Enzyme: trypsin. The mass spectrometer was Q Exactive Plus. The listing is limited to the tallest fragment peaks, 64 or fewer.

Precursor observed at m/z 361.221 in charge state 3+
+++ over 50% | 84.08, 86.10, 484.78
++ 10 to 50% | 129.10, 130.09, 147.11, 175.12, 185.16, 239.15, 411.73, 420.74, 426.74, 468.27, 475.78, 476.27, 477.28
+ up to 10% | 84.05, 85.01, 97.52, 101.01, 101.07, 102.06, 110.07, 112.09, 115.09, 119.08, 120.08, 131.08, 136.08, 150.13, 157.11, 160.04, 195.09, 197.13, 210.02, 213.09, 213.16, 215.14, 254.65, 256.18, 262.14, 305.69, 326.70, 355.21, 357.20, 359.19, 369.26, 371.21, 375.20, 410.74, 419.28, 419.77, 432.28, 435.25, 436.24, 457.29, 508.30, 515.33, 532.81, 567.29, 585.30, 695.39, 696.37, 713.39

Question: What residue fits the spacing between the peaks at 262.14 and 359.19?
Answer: Measured gap 97.05 versus residue mass 97.05: a match to proline (P).

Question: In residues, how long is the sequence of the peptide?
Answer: Its length is 9 residues.

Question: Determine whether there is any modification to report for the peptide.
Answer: None.

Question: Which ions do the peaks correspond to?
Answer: 147.11 -> y(1)+ +K; 262.14 -> y(2)+ +D; 359.19 -> y(3)+ +P; 713.39 -> y(6)+ +PTR; 357.20 -> y(6)++; 435.25 -> y(7)++ +R; 484.78 -> y(8)++ +V; 213.16 -> b(2)+ +LV; 369.26 -> b(3)+ +R; 468.27 -> b(8)++; 129.10 -> y(1)-H2O+; 130.09 -> y(1)-NH3+; 695.39 -> y(6)-H2O+; 696.37 -> y(6)-NH3+; 426.74 -> y(7)-NH3++; 475.78 -> y(8)-H2O++; 476.27 -> y(8)-NH3++; 185.16 -> a(2)+; 355.21 -> precursor-H2O+++; 213.09 -> int. PD; 256.18 -> int. VR; 567.29 -> int. PTRPD; 84.08 -> imm K-NH3; 86.10 -> imm L/I; 112.09 -> imm R-NH3

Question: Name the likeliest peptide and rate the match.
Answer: LVRPTRPDK
Probability correct: 99%
Other contenders: none found

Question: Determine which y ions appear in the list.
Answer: y1, y2, y3, y6, y7 and y8.